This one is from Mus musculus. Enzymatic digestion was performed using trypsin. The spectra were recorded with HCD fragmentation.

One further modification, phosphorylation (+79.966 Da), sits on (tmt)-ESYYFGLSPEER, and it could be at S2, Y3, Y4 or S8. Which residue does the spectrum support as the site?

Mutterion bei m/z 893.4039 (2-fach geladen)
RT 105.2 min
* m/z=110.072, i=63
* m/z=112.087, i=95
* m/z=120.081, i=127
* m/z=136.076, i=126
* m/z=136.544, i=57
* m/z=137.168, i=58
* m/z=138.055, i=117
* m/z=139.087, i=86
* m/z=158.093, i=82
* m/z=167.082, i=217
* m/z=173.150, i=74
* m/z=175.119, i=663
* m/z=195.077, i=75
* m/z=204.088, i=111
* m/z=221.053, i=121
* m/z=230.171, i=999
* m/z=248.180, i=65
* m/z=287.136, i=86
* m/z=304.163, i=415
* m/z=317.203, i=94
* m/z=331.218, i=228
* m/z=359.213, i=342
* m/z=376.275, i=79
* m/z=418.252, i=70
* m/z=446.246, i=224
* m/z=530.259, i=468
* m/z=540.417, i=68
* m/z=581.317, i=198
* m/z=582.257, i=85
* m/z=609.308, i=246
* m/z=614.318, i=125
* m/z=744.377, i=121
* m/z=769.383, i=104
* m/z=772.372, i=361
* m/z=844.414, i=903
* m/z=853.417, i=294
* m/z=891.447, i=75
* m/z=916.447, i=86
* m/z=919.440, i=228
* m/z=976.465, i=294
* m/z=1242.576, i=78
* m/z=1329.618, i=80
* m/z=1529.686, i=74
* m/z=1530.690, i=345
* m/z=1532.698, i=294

S8 is the site: (tmt)-ESYYFGLS(ph)PEER. The observation of b4 at 772.372, b5 at 919.440 and b6 at 976.465 is consistent with S8 and inconsistent with Y4. S8, not Y3, is consistent with b3 at 609.308, b4 at 772.372 and b6 at 976.465. The evidence from b3 at 609.308, b4 at 772.372 and b6 at 976.465 fits S8 and not S2.

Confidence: 0.99
Peak identities:
imm R-NH3	112.087
imm F	120.081
imm Y	136.076
y1-NH3	158.093
y1	175.119
intact tag	230.171
y2-NH3	287.136
y2	304.163
a1	331.218
b1	359.213
a2	418.252
b2	446.246
y4	530.259
a3	581.317
b3	609.308
a4	744.377
y7-H3PO4	769.383
b4	772.372
prec-H3PO4^2	844.414
a5	891.447
y8-H3PO4	916.447
b5	919.440
b6	976.465
y10-H3PO4	1242.576
y11-H3PO4	1329.618